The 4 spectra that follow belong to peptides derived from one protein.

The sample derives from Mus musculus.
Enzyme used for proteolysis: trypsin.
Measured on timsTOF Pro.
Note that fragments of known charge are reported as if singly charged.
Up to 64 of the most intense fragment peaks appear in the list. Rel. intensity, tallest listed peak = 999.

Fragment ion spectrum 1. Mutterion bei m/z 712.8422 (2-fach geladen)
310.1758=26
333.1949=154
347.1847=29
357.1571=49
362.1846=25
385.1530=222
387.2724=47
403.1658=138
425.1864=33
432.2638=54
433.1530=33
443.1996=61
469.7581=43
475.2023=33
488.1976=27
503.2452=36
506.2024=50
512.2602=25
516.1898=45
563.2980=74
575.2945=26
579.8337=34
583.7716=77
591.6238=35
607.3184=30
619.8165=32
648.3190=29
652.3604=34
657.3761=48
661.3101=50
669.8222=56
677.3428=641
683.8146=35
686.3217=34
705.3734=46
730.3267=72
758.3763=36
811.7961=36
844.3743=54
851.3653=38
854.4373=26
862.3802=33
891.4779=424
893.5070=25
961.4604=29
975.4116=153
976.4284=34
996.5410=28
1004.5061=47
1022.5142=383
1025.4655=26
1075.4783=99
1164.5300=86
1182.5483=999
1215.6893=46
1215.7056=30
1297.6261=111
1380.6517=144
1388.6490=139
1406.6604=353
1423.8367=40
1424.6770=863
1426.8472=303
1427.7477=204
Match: ELC(cam)MK(hib)NMVWK, strong, 90%
Fragment annotation:
310.1758=26 = unknown
333.1949=154 = y(2)
347.1847=29 = unknown
357.1571=49 = unknown
362.1846=25 = unknown
385.1530=222 = b(3)-H2O
387.2724=47 = unknown
403.1658=138 = b(3)
425.1864=33 = unknown
432.2638=54 = y(3)
433.1530=33 = unknown
443.1996=61 = unknown
469.7581=43 = unknown
475.2023=33 = unknown
488.1976=27 = unknown
503.2452=36 = y(7)-NH3++
506.2024=50 = unknown
512.2602=25 = unknown
516.1898=45 = b(4)-H2O
563.2980=74 = y(4)
575.2945=26 = unknown
579.8337=34 = unknown
583.7716=77 = unknown
591.6238=35 = unknown
607.3184=30 = unknown
619.8165=32 = unknown
648.3190=29 = y(9)++
652.3604=34 = unknown
657.3761=48 = unknown
661.3101=50 = unknown
669.8222=56 = unknown
677.3428=641 = y(5)
683.8146=35 = unknown
686.3217=34 = unknown
705.3734=46 = unknown
730.3267=72 = b(5)-H2O
758.3763=36 = unknown
811.7961=36 = unknown
844.3743=54 = b(6)-H2O
851.3653=38 = unknown
854.4373=26 = unknown
862.3802=33 = b(6)
891.4779=424 = y(6)
893.5070=25 = unknown
961.4604=29 = unknown
975.4116=153 = b(7)-H2O
976.4284=34 = unknown
996.5410=28 = unknown
1004.5061=47 = unknown
1022.5142=383 = y(7)
1025.4655=26 = unknown
1075.4783=99 = b(8)-NH3
1164.5300=86 = unknown
1182.5483=999 = y(8)
1215.6893=46 = unknown
1215.7056=30 = unknown
1297.6261=111 = unknown
1380.6517=144 = unknown
1388.6490=139 = unknown
1406.6604=353 = unknown
1423.8367=40 = unknown
1424.6770=863 = precursor
1426.8472=303 = unknown
1427.7477=204 = unknown

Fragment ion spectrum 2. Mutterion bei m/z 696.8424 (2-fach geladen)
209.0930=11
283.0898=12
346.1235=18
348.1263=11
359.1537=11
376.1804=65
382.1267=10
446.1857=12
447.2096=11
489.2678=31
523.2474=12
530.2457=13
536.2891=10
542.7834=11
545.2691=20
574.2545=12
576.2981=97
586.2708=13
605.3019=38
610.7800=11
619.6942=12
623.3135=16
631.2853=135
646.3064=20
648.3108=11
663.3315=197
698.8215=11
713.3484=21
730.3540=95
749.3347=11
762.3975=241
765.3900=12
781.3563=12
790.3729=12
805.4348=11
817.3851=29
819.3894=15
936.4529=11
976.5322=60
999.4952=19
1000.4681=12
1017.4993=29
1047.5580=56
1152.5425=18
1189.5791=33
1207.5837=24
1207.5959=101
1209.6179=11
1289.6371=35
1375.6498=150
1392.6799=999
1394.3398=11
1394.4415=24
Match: GQC(cam)AK(hib)VSSINDK, strong, 90%
Fragment annotation:
209.0930=11 = unknown
283.0898=12 = unknown
346.1235=18 = unknown
348.1263=11 = unknown
359.1537=11 = y(3)-NH3
376.1804=65 = y(3)
382.1267=10 = unknown
446.1857=12 = unknown
447.2096=11 = unknown
489.2678=31 = y(4)
523.2474=12 = unknown
530.2457=13 = unknown
536.2891=10 = unknown
542.7834=11 = unknown
545.2691=20 = unknown
574.2545=12 = unknown
576.2981=97 = y(5)
586.2708=13 = unknown
605.3019=38 = unknown
610.7800=11 = unknown
619.6942=12 = unknown
623.3135=16 = unknown
631.2853=135 = b(5)
646.3064=20 = y(6)-NH3
648.3108=11 = unknown
663.3315=197 = y(6)
698.8215=11 = unknown
713.3484=21 = unknown
730.3540=95 = b(6)
749.3347=11 = unknown
762.3975=241 = y(7)
765.3900=12 = unknown
781.3563=12 = unknown
790.3729=12 = unknown
805.4348=11 = unknown
817.3851=29 = b(7)
819.3894=15 = unknown
936.4529=11 = unknown
976.5322=60 = y(8)
999.4952=19 = b(9)-H2O
1000.4681=12 = b(9)-NH3
1017.4993=29 = b(9)
1047.5580=56 = y(9)
1152.5425=18 = unknown
1189.5791=33 = y(10)-H2O
1207.5837=24 = unknown
1207.5959=101 = y(10)
1209.6179=11 = unknown
1289.6371=35 = unknown
1375.6498=150 = unknown
1392.6799=999 = precursor
1394.3398=11 = unknown
1394.4415=24 = unknown

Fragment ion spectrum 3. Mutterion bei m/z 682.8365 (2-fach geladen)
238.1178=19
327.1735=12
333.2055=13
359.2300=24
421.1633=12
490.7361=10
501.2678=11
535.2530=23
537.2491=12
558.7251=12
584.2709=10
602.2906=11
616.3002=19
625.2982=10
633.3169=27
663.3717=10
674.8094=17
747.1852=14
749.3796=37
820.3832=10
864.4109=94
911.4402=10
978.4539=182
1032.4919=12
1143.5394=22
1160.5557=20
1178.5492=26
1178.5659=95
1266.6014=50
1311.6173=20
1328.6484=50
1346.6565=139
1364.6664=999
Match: VSSINDK(hib)SDWK, strong, 90%
Fragment annotation:
238.1178=19 = unknown
327.1735=12 = unknown
333.2055=13 = unknown
359.2300=24 = unknown
421.1633=12 = unknown
490.7361=10 = unknown
501.2678=11 = b(5)
535.2530=23 = y(4)
537.2491=12 = unknown
558.7251=12 = unknown
584.2709=10 = unknown
602.2906=11 = unknown
616.3002=19 = b(6)
625.2982=10 = unknown
633.3169=27 = unknown
663.3717=10 = unknown
674.8094=17 = unknown
747.1852=14 = unknown
749.3796=37 = y(5)
820.3832=10 = unknown
864.4109=94 = y(6)
911.4402=10 = unknown
978.4539=182 = y(7)
1032.4919=12 = b(9)
1143.5394=22 = unknown
1160.5557=20 = y(9)-H2O
1178.5492=26 = unknown
1178.5659=95 = y(9)
1266.6014=50 = unknown
1311.6173=20 = unknown
1328.6484=50 = unknown
1346.6565=139 = unknown
1364.6664=999 = precursor

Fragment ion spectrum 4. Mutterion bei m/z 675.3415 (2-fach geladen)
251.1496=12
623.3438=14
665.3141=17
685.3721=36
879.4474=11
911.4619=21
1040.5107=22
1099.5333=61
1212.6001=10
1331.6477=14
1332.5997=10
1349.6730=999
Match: HLGYK(hib)PEEYK, strong, 90%
Fragment annotation:
251.1496=12 = b(2)
623.3438=14 = unknown
665.3141=17 = y(5)
685.3721=36 = b(5)
879.4474=11 = y(6)
911.4619=21 = b(7)
1040.5107=22 = b(8)
1099.5333=61 = y(8)
1212.6001=10 = y(9)
1331.6477=14 = unknown
1332.5997=10 = unknown
1349.6730=999 = precursor

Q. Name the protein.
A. Unconventional myosin-Ic (Myo1c, Q9WTI7).

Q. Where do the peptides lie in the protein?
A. GQCAKVSSINDK (270-281), VSSINDKSDWK (275-285), HLGYKPEEYK (700-709), ELCMKNMVWK (849-858).

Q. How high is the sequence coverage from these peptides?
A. They cover 36 of 1063 residues (3%).